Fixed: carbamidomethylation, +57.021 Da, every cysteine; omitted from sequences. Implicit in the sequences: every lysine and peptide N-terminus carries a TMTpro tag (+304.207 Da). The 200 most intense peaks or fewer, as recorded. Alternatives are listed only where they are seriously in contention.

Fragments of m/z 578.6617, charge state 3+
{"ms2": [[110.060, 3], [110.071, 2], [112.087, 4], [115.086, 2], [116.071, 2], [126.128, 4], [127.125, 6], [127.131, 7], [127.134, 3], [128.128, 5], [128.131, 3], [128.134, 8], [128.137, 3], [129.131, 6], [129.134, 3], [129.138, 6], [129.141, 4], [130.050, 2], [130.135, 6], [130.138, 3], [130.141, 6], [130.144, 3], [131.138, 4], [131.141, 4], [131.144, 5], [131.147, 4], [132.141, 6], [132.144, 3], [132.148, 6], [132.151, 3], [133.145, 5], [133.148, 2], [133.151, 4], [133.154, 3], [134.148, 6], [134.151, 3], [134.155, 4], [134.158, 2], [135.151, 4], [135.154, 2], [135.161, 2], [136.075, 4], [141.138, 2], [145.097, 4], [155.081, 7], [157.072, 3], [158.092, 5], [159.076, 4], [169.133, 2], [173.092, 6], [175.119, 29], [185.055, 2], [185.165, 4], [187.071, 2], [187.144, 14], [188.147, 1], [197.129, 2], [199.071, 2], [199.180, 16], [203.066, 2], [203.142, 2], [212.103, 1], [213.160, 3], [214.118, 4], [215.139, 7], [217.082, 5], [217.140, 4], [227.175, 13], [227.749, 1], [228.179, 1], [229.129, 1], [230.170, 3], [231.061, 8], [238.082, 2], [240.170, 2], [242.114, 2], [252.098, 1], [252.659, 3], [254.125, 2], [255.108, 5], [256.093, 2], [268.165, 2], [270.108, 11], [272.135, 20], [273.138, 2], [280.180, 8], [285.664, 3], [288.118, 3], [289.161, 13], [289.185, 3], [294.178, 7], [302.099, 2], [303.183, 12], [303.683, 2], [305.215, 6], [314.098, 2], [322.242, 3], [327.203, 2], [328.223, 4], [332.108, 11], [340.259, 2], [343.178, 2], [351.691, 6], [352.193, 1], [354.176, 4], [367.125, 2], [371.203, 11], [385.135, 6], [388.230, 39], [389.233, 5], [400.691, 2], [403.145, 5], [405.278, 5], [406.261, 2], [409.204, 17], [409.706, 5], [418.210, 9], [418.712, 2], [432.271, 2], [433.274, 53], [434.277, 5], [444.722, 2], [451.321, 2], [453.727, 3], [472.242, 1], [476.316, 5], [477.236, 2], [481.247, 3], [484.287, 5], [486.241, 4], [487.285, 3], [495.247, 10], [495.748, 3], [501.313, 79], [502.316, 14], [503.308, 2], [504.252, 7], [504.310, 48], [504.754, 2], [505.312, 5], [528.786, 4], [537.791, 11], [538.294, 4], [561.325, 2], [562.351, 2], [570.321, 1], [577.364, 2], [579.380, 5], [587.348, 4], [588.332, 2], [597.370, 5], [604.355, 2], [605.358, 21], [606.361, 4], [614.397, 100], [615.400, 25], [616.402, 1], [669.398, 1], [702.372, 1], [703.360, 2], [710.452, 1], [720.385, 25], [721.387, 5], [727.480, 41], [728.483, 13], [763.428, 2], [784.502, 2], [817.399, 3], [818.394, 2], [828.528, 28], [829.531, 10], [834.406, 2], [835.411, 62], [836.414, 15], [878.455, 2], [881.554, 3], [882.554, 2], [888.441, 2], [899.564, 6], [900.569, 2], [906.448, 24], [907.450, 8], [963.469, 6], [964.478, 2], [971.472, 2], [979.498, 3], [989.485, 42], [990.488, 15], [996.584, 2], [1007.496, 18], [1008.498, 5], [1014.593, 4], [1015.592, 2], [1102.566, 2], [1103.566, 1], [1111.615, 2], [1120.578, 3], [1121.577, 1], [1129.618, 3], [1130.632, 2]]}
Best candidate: QATDDATLLIVNR
Estimated confidence: 0.99
Modified residues: only the fixed ones
Formula: C68[13C]7H129N19[15N]2O25
Calculated monoisotopic mass: 1732.9644 Da
Matched intensity: 83%
Bond coverage: 12 of 12
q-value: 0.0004
From protein: E3 ubiquitin-protein ligase BRE1B (RNF40, O75150)
Neutral mass: 1732.963 Da
Order not shown by the fragments: none
Explained peaks:
R-NH3 immonium	112.09
reporter ion	126.13
reporter ion	127.13
reporter ion	127.13
reporter ion	127.13
reporter ion	128.13
reporter ion	128.13
reporter ion	128.13
reporter ion	128.14
reporter ion	129.13
reporter ion	129.13
reporter ion	129.14
reporter ion	129.14
reporter ion	130.14
reporter ion	130.14
reporter ion	130.14
reporter ion	130.14
reporter ion	131.14
reporter ion	131.14
reporter ion	131.14
reporter ion	131.15
reporter ion	132.14
reporter ion	132.14
reporter ion	132.15
reporter ion	132.15
reporter ion	133.15
reporter ion	133.15
reporter ion	133.15
reporter ion	133.15
reporter ion	134.15
reporter ion	134.15
reporter ion	134.16
reporter ion	134.16
reporter ion	135.15
reporter ion	135.15
reporter ion	135.16
int. AT-CO	145.10
int. AT-H2O	155.08
y1-NH3	158.09
int. DA-CO	159.08
int. AT	173.09
y1	175.12
int. IV-CO	185.17
int. DA	187.07
int. TL-CO	187.14
int. TL-CO M+1	188.15
int. TL-H2O	197.13
int. TD-H2O	199.07
int. LL-CO	199.18
int. DD-CO	203.07
int. IV	213.16
int. VN	214.12
int. TL	215.14
int. TD	217.08
int. LL	227.18
int. LL M+1	228.18
int. DD	231.06
int. ATD-H2O	270.11
y2-NH3	272.14
y2-NH3 M+1	273.14
int. ATD	288.12
y2	289.16
int. DDA	302.10
intact tag	305.22
int. TDD-H2O	314.10
int. IVN	327.20
int. TLL	328.22
int. TDD	332.11
int. LLI	340.26
y3-NH3	371.20
y3	388.23
y3 M+1	389.23
int. ATDD	403.15
a1	405.28
b1	433.27
b1 M+1	434.28
a2	476.32
y4-NH3	484.29
b2-NH3	487.29
y4	501.31
y4 M+1	502.32
b2	504.31
b2 M+1	505.31
b3-H2O	587.35
b3-NH3	588.33
y5-NH3	597.37
b3	605.36
b3 M+1	606.36
y5	614.40
y5 M+1	615.40
y5 M+2	616.40
b4-H2O	702.37
b4-NH3	703.36
y6-NH3	710.45
b4	720.39
b4 M+1	721.39
y6	727.48
y6 M+1	728.48
b5-H2O	817.40
y7	828.53
y7 M+1	829.53
b5	835.41
b5 M+1	836.41
a6	878.46
y8-H2O	881.55
y8-H2O M+1	882.55
b6-H2O	888.44
y8	899.56
y8 M+1	900.57
b6	906.45
b6 M+1	907.45
a7	979.50
b7-H2O	989.49
b7-H2O M+1	990.49
y9-H2O	996.58
b7	1007.50
b7 M+1	1008.50
y9	1014.59
y9 M+1	1015.59
b8-H2O	1102.57
b8-H2O M+1	1103.57
y10-H2O	1111.62
b8	1120.58
b8 M+1	1121.58
y10	1129.62

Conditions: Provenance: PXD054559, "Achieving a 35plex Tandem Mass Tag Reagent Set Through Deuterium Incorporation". The sample is from Homo sapiens. Sample conditions: material: cells. Protease for the digest: trypsin. Ion dissociation was performed by HCD.